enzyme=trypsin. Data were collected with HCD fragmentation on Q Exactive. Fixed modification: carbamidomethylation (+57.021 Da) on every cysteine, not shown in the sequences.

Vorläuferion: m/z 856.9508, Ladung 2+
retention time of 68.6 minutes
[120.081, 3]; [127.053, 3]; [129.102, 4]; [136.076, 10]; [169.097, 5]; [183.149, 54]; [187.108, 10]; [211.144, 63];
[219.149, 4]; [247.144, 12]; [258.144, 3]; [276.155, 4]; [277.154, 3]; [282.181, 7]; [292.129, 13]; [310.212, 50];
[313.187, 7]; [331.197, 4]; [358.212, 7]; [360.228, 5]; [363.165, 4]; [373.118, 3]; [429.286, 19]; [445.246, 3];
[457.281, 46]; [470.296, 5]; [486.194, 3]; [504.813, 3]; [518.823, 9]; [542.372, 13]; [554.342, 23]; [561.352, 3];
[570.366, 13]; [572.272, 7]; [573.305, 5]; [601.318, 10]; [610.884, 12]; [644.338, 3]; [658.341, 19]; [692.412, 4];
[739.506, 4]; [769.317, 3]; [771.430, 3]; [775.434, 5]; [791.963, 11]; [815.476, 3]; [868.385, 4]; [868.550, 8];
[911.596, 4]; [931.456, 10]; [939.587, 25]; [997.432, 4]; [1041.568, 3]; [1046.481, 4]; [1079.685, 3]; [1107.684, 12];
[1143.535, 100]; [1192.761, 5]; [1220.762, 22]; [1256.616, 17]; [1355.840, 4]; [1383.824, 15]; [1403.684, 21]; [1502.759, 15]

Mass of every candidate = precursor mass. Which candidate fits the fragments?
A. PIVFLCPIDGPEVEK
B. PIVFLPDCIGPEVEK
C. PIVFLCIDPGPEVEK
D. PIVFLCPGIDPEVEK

Candidate B: PIVFLPDCIGPEVEK. Matches among the b and y ions: 12 for A, 15 for B, 12 for C and 11 for D.

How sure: 99%
Labelled peaks:
276.155 y2
601.318 y5
658.341 y6
771.430 y7
931.456 y8
1046.481 y9
1143.535 y10
572.272 y10 2+
1256.616 y11
1403.684 y12
1502.759 y13
211.144 b2
310.212 b3
457.281 b4
570.366 b5
129.102 y1-H2O
258.144 y2-H2O
183.149 a2
429.286 a4
542.372 a5
219.149 int. VF-CO
247.144 int. VF
358.212 int. FLP
360.228 int. IVF
373.118 int. PDC
120.081 immonium F